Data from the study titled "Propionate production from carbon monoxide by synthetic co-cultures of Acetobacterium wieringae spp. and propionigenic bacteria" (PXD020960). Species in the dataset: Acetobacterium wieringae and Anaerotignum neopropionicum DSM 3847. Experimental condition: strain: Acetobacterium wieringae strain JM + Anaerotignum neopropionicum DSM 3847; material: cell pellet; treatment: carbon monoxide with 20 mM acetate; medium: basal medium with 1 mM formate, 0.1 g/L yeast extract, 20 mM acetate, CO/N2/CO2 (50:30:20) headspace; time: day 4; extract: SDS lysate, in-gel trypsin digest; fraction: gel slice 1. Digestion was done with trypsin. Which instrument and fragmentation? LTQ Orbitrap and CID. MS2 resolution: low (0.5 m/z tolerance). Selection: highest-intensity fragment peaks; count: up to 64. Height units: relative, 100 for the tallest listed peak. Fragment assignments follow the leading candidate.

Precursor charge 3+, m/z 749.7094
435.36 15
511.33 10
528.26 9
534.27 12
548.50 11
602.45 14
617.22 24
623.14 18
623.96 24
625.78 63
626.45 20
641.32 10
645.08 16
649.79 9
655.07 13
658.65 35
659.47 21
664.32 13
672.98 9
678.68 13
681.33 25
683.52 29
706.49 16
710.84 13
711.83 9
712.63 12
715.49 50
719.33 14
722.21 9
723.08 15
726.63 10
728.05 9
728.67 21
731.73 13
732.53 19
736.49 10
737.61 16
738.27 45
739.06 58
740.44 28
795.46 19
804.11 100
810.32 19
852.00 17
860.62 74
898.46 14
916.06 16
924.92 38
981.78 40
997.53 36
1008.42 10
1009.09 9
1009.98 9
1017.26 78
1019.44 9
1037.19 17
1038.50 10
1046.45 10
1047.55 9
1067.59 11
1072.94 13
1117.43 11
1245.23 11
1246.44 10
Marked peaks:
435.36  y3 +M[+15.9949]IR
534.27  y4 +V
681.33  y5 +M[+15.9949]
810.32  y6 +E
1038.50  y8 +NN
625.78  y10++ +PD
683.52  y11++ +D
804.11  y13++ +IK
860.62  y14++ +L
924.92  y15++ +Q
981.78  y16++ +N
1017.26  y17++ +A
1067.59  y18++ +T
528.26  b5
641.32  b6 +L
997.53  b9 +IKD
719.33  b13++
1037.19  b18++
664.32  y5-NH3
736.49  b7-H2O
Call: ITANQLIKDPDNNEM[+15.9949]VM[+15.9949]IR
Confidence: 99%
PTMs: oxidation on M15 and oxidation on M17
Molecular formula: C93H159N27O33S2
Calculated mass: 2246.1035 Da
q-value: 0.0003
Neutral mass: 2246.106 Da
Order taken from the database: I7-K8, P10-D11, M17-I18